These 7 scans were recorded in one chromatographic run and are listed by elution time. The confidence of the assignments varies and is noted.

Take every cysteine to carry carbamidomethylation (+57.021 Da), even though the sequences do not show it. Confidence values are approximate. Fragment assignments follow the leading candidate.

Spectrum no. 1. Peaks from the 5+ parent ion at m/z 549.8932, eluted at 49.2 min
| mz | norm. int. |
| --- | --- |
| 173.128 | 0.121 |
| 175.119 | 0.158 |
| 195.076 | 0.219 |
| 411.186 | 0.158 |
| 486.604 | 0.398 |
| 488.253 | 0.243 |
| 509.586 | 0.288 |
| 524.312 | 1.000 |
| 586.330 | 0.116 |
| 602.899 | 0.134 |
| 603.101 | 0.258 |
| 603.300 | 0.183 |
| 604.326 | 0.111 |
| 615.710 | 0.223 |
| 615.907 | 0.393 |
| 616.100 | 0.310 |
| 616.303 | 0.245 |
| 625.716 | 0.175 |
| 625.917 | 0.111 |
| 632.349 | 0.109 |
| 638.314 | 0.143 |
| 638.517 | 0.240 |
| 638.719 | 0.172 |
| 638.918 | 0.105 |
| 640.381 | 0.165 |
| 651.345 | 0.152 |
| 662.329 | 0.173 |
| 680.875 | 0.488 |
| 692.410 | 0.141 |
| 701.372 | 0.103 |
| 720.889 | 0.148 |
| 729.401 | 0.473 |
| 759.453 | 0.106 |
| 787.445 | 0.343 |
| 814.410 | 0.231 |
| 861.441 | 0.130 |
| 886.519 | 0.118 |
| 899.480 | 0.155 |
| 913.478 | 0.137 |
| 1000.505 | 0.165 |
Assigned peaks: 175.119 [y1 +R]; 524.312 [y9^2]; 632.349 [y11^2 +TD]; 680.875 [y12^2 +P]; 729.401 [y13^2 +P]; 486.604 [y13^3]; 640.381 [b5]; 787.445 [b6 +F]; 886.519 [b7 +V]; 720.889 [y13-NH3^2]; 759.453 [a6]; 411.186 [internal PPTD]
Likeliest peptide: LERIQFVGACNPPTDPGRKPLSHR (high, 90%)
Formula: C119H193N39O34S

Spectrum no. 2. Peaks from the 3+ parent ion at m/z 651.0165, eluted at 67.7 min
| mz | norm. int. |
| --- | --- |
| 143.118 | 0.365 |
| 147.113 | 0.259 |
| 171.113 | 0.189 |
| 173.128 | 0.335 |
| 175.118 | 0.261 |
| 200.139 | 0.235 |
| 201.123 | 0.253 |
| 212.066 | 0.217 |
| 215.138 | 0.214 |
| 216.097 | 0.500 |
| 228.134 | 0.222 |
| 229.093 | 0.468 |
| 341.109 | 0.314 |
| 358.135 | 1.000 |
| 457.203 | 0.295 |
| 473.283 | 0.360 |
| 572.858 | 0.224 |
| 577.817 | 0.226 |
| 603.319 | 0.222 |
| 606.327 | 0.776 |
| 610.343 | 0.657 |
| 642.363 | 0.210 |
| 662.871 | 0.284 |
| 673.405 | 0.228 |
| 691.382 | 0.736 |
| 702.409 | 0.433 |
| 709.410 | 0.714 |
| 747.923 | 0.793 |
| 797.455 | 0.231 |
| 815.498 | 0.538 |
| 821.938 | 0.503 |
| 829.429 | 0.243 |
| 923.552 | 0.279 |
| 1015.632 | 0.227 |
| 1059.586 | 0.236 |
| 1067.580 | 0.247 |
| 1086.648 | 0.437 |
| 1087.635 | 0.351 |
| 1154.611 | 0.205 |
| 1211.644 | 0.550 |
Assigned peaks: 175.118 [y1 +R]; 473.283 [y4 +AVQ]; 610.343 [y5 +H]; 709.410 [y6 +V]; 577.817 [y11^2]; 1211.644 [y12 +G]; 606.327 [y12^2]; 662.871 [y13^2 +I]; 691.382 [y14^2 +G]; 747.923 [y15^2 +L]; 797.455 [y16^2 +V]; 229.093 [b2 +NN]; 358.135 [b3 +Q[+0.9840]]; 457.203 [b4 +V]; 212.066 [b2-NH3]; 341.109 [b3-NH3]; 143.118 [internal LG-CO]; 171.113 [internal LG]; 200.139 [internal VQ-CO]; 215.138 [internal TI]; 228.134 [internal VQ]
Likeliest peptide: NNQ[+0.9840]VLGIGSGSTIVHAVQR (very high, 98%)
Formula: C82H139N27O28

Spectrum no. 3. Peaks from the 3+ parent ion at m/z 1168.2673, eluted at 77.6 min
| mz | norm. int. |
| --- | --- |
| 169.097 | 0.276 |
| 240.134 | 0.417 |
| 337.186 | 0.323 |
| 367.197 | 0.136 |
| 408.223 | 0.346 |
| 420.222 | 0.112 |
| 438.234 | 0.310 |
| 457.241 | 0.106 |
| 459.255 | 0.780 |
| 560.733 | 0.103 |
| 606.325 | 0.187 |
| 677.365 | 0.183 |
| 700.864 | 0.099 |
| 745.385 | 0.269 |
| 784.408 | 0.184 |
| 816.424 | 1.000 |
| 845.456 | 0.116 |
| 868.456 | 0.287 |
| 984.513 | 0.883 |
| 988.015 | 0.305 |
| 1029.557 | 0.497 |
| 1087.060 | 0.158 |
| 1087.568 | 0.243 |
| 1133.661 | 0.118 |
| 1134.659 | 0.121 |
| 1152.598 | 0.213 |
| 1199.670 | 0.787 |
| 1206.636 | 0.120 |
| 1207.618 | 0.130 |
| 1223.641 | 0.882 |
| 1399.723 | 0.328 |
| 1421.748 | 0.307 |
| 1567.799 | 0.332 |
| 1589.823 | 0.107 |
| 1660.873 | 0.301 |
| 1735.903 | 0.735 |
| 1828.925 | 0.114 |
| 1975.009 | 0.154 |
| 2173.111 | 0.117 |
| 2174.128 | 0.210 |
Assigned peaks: 459.255 [y4]; 1029.557 [y10]; 1399.723 [y13 +PSW]; 1567.799 [y15 +PA]; 784.408 [y15^2]; 1735.903 [y17 +PA]; 868.456 [y17^2]; 1975.009 [y20 +PAA]; 988.015 [y20^2]; 2173.111 [y22 +PT]; 1087.060 [y22^2]; 1206.636 [y25^2 +PAA]; 240.134 [internal AAP]; 337.186 [internal AAPP]; 367.197 [internal APTP]; 408.223 [internal PAPAA]; 438.234 [internal PAAPT]; 1087.568 [y22^2 M+1]; 2174.128 [y22 M+1]
Likeliest peptide: [+43.0058]-M[+15.9949]PEAAPPVAPAPAAPTPAAPAPAPSWPLSSSVPSQK (low, 60%)

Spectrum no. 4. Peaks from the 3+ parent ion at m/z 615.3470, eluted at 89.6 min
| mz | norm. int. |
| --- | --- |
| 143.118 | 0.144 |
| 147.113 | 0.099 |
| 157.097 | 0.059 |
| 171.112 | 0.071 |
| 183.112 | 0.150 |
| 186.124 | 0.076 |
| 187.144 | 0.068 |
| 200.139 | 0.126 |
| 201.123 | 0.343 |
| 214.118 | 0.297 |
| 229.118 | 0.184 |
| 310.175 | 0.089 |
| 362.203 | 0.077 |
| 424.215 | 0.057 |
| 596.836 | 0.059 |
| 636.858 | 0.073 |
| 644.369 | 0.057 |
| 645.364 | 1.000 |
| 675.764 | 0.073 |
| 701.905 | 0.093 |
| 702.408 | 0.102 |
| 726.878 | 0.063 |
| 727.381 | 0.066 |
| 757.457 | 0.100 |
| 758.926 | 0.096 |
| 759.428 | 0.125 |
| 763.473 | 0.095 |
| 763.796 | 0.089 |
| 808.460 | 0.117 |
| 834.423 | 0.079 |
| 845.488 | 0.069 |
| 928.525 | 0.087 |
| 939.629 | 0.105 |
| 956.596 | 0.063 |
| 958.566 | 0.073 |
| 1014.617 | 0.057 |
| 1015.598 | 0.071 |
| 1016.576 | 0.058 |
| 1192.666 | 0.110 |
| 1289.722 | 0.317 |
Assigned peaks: 147.113 [y1 +K]; 362.203 [y3 +SQ]; 845.488 [y7]; 958.566 [y8 +I]; 1192.666 [y10 +SF]; 596.836 [y10^2]; 1289.722 [y11 +P]; 645.364 [y11^2]; 701.905 [y12^2 +I]; 758.926 [y13^2 +N]; 808.460 [y14^2 +V]; 229.118 [b2 +Q[+0.9840]V]; 310.175 [b3-H2O]; 424.215 [b4-H2O]; 201.123 [a2]; 186.124 [internal VN-CO]; 214.118 [internal VN]; 702.408 [y12^2 M+1]; 759.428 [y13^2 M+1]
Likeliest peptide: Q[+0.9840]VVNIPSFIVRLDSQK (very high, 99%)
Formula: C83H138N22O25

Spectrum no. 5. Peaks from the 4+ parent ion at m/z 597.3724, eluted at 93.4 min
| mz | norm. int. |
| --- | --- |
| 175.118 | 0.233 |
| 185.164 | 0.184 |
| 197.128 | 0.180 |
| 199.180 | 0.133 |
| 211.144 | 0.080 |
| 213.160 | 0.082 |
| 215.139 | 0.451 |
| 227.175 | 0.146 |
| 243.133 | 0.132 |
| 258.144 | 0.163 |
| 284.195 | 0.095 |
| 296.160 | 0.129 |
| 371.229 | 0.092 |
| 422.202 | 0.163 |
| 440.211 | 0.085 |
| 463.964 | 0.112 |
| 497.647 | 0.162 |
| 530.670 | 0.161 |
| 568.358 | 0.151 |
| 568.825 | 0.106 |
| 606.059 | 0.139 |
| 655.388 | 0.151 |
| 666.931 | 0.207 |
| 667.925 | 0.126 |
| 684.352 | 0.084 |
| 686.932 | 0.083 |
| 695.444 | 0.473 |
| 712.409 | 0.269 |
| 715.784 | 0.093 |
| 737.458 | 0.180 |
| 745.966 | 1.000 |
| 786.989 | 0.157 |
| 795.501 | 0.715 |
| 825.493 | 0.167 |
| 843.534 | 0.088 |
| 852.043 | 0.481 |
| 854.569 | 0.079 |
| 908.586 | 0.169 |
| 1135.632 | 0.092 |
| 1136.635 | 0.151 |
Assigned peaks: 175.118 [y1 +R]; 666.931 [y11^2]; 695.444 [y12^2 +G]; 463.964 [y12^3]; 745.966 [y13^2 +T]; 497.647 [y13^3]; 795.501 [y14^2 +V]; 530.670 [y14^3]; 852.043 [y15^2 +L]; 568.358 [y15^3]; 908.586 [y16^2 +L]; 606.059 [y16^3]; 243.133 [b2 +Q[+0.9840]L]; 686.932 [y12-NH3^2]; 737.458 [y13-NH3^2]; 786.989 [y14-NH3^2]; 843.534 [y15-NH3^2]; 296.160 [b3-H2O]; 440.211 [b5-H2O]; 215.139 [a2]; 185.164 [internal LV-CO]; 197.128 [internal VP]; 199.180 [internal LL-CO]; 211.144 [internal PL]; 213.160 [internal LV]; 227.175 [internal LL]; 258.144 [internal SGL]; 284.195 [internal GLL]; 371.229 [internal SGLL]
Likeliest peptide: Q[+0.9840]LASGLLLVTGPLVLNRVPLRR (high, 90%)
Formula: C108H192N32O28

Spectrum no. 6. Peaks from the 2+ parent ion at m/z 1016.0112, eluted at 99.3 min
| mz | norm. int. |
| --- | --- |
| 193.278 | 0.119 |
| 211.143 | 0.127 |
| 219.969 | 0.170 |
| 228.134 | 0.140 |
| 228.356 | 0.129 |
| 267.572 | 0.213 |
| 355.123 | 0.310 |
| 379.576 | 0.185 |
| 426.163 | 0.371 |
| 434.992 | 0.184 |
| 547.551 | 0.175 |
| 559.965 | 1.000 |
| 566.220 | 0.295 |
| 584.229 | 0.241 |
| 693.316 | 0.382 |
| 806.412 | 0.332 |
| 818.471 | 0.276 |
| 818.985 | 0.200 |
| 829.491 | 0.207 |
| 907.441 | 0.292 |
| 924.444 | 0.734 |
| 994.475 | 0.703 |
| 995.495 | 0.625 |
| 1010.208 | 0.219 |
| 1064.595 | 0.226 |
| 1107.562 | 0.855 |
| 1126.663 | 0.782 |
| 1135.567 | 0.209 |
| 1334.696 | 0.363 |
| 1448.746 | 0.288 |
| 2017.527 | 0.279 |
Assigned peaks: 693.316 [y7]; 806.412 [y8 +L]; 907.441 [y9 +T]; 994.475 [y10 +S]; 1107.562 [y11 +L]; 1334.696 [y13 +NI]; 355.123 [b3 +[-17.0265]-QEN]; 426.163 [b4 +A]; 584.229 [b6 +GT]; 924.444 [b9 +LNI]; 566.220 [b6-H2O]; 228.134 [internal LN]
Likeliest peptide: [-17.0265]-QENAGTLNILSTLSNGNSSK (high, 90%)
Formula: C83H139N25O34

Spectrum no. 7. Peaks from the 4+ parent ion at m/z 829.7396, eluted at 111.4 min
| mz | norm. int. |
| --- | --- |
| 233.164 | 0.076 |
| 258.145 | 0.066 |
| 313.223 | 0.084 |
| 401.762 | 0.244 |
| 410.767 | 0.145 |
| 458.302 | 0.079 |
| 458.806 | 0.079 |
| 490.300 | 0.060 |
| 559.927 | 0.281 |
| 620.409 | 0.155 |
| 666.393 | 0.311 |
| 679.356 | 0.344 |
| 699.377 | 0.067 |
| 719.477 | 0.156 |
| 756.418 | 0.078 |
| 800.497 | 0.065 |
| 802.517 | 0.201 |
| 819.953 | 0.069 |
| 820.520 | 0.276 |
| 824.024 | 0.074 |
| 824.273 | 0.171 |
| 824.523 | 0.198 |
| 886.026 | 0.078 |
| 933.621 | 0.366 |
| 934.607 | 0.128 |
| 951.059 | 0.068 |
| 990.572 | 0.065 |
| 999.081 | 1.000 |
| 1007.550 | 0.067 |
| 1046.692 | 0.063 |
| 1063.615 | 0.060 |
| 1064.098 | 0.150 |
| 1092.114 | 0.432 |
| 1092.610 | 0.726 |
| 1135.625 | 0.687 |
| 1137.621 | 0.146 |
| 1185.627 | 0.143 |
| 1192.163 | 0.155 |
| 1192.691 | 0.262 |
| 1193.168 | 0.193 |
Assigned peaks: 886.026 [y15^2]; 999.081 [y17^2 +PE]; 666.393 [y17^3]; 1063.615 [y18^2 +E]; 1092.114 [y19^2 +G]; 1135.625 [y20^2 +S]; 1192.163 [y21^2 +L]; 313.223 [b3 +KLA]; 620.409 [b6 +PPL]; 719.477 [b7 +V]; 820.520 [b8 +T]; 410.767 [b8^2]; 933.621 [b9 +L]; 1046.692 [b10 +L]; 258.145 [y2-NH3]; 990.572 [y17-NH3^2]; 490.300 [b5-NH3]; 802.517 [b8-H2O]; 401.762 [b8-H2O^2]; 458.302 [b9-H2O^2]; 458.806 [b9-NH3^2]; 1092.610 [y19^2 M+1]
Likeliest peptide: KLAPPLVTLLSGEPEVQYVALRNINLIVQK (high, 90%)
Formula: C153H259N39O42

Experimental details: organism=Homo sapiens. Peptides were produced with trypsin as the protease. Acquired with HCD fragmentation.